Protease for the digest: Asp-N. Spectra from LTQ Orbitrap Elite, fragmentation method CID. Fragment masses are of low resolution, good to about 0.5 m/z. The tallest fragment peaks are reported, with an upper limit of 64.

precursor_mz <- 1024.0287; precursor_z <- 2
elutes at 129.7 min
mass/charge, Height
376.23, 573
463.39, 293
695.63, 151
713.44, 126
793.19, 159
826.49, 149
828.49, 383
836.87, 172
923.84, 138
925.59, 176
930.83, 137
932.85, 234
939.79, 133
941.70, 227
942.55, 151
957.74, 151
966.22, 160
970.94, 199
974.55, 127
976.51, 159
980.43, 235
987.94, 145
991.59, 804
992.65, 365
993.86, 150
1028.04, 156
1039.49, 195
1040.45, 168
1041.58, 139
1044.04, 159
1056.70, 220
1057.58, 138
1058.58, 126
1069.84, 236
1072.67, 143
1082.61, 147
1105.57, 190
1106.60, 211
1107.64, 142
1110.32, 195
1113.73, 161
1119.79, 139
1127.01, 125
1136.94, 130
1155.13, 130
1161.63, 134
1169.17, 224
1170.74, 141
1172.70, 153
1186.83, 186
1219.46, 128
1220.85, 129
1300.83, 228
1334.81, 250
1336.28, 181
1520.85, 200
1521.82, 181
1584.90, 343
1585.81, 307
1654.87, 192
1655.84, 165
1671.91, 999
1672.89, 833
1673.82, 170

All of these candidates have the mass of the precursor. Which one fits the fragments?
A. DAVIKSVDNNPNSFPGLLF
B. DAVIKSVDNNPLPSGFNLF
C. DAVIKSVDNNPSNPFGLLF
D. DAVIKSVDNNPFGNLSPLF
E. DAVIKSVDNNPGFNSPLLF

Option D: DAVIKSVDNNPFGNLSPLF.

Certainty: very high, 99%
Ions assigned: 376.23 (y3); 463.39 (y4); 713.44 (b7); 793.19 (b15^2); 828.49 (b8); 925.59 (b9-NH3); 941.70 (b18^2); 974.55 (y9-NH3); 991.59 (y9); 992.65 (y9 iso1); 1056.70 (b10); 1057.58 (b10 iso1); 1105.57 (y10); 1300.83 (b12); 1334.81 (y12); 1520.85 (y14); 1521.82 (y14 iso1); 1584.90 (b15); 1585.81 (b15 iso1); 1654.87 (b16-NH3); 1655.84 (b16-NH3 iso1); 1671.91 (b16); 1672.89 (b16 iso1)